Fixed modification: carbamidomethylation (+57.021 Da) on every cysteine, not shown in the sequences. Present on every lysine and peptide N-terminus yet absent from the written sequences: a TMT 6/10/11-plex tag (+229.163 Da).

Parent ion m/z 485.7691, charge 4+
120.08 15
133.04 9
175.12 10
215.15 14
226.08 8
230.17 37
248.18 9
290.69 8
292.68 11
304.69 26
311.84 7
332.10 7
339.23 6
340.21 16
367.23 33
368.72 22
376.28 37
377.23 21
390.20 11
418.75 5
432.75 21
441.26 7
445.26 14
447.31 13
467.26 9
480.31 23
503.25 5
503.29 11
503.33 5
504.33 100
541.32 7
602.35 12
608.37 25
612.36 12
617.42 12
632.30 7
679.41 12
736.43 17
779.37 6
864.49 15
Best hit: HIQAGQCGNQIGAK
Reliability: 0.50
Runners-up: HLQAGQCGNQIGAK (prob. 0.50)
Neutral mass: 1939.047 Da
Peak annotations, taking the likeliest candidate:
- y3, 504.33
- y1, 376.28
- tag ion, 230.17
- b1, 367.23
- b3++, 304.69
- b3, 608.37
- b2, 480.31
- b5++, 368.72
- b6++, 432.75
- b5, 736.43
- b4++, 340.21
- b6, 864.49
- y2, 447.31
- y4, 617.42
- b4, 679.41
- immonium C(cam), 133.04
- internal CGN, 332.10
- a1, 339.23

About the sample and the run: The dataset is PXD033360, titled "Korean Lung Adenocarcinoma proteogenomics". Sample organism: Homo sapiens. Experimental condition: material: lung tissue; clinical group: never-smoker lung adenocarcinoma without EGFR or ALK alteration; extract: tryptic peptides, high-pH reversed-phase fraction, global proteome; fraction: 1. Digestion was done with trypsin. Instrument = Q Exactive; fragmentation = HCD.